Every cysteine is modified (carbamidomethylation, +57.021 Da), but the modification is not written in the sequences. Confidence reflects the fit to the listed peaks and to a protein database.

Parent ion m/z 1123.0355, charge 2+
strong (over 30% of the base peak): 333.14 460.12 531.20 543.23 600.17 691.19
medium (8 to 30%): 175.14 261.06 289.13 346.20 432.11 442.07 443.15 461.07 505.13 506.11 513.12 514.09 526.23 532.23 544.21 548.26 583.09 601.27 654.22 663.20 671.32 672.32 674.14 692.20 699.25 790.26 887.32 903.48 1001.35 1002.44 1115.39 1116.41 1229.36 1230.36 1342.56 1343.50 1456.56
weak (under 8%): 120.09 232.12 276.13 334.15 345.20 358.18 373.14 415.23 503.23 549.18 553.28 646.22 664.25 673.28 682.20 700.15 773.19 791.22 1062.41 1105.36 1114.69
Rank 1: [Delta:H(2)C(2)]-FDGNACVILNNNSEQPIGTR
Conf.: 85%
Not ruled out: something unlisted (prob. 15%)
PTMs: an acetaldehyde adduct on the N-terminus; Share of listed intensity explained: 71%; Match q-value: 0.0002; Precursor neutral mass: 2244.056 Da; Residues whose order the peaks leave open: F1-D2, L9-N10, S13-E14, P16-I17
Explained peaks:
- 120.09: imm(F)
- 175.14: y1+
- 261.06: a2+
- 276.13: y2+
- 289.13: b2+
- 333.14: y3+
- 346.20: b3+
- 432.11: a4+
- 442.07: b4-H2O+
- 460.12: b4+
- 461.07: b4+ iso1
- 503.23: a5+
- 513.12: b5-H2O+
- 526.23: y5-NH3+
- 531.20: b5+
- 532.23: b5+ iso1
- 543.23: y5+
- 544.21: y5+ iso1
- 654.22: y6-NH3+
- 663.20: a6+
- 671.32: y6+
- 672.32: y6+ iso1
- 674.14: b6-NH3+
- 691.19: b6+
- 692.20: b6+ iso1
- 773.19: b7-NH3+
- 790.26: b7+
- 791.22: b7+ iso1
- 887.32: y8+
- 903.48: b8+
- 1001.35: y9+
- 1002.44: y9+ iso1
- 1115.39: y10+
- 1116.41: y10+ iso1
- 1342.56: y12+

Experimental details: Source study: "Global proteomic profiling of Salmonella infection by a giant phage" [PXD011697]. Organism of origin: Salmonella phage SPN3US. Experimental condition: material: cells; medium: M9CA medium with glucose. The digest was prepared with trypsin. What were the spectra measured on? Orbitrap Fusion Lumos. Fragments were measured at unit resolution, so match them within 0.5 m/z.